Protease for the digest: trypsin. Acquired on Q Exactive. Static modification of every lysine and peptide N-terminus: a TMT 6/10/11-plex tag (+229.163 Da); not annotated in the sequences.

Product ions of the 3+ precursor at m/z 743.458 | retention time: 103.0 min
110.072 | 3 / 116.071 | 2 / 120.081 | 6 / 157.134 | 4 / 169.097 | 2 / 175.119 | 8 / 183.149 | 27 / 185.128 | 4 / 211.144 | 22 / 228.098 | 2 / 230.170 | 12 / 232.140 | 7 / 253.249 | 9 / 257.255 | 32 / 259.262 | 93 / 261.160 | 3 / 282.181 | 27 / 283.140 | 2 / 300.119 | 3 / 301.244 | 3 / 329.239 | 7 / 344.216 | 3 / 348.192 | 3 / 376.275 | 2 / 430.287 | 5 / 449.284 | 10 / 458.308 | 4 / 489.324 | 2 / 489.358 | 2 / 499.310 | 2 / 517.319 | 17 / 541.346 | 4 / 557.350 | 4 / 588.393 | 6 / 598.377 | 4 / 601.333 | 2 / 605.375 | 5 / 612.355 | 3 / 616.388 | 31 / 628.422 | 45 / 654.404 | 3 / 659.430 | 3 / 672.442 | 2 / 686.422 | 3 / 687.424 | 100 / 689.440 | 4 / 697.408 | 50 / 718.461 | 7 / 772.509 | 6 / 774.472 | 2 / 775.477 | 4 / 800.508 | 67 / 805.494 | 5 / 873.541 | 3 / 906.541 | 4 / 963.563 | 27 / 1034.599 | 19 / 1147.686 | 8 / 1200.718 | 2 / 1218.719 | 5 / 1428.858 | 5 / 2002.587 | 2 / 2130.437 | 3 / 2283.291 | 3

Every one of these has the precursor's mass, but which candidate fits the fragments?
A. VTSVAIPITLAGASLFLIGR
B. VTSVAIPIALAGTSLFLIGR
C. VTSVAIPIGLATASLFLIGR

Option B: VTSVAIPIALAGTSLFLIGR.

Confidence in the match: secure
Peak labels: immonium F 120.081 | internal-AI-CO 157.134 | y1 175.119 | internal-IP-CO 183.149 | internal-AI 185.128 | internal-IP 211.144 | intact tag 230.170 | y2 232.140 | internal-LF 261.160 | internal-AIP 282.181 | a1 301.244 | b1 329.239 | internal-SLF 348.192 | b2 430.287 | y4 458.308 | a3 489.324 | b3-H2O 499.310 | b3 517.319 | a4 588.393 | b4-H2O 598.377 | y5 605.375 | b4 616.388 | a5 659.430 | b5 687.424 | y6 718.461 | a6 772.509 | b6 800.508 | y7 805.494 | y8 906.541 | y9 963.563 | y10 1034.599 | y11 1147.686 | y12-H2O 1200.718 | y12 1218.719 | y14 1428.858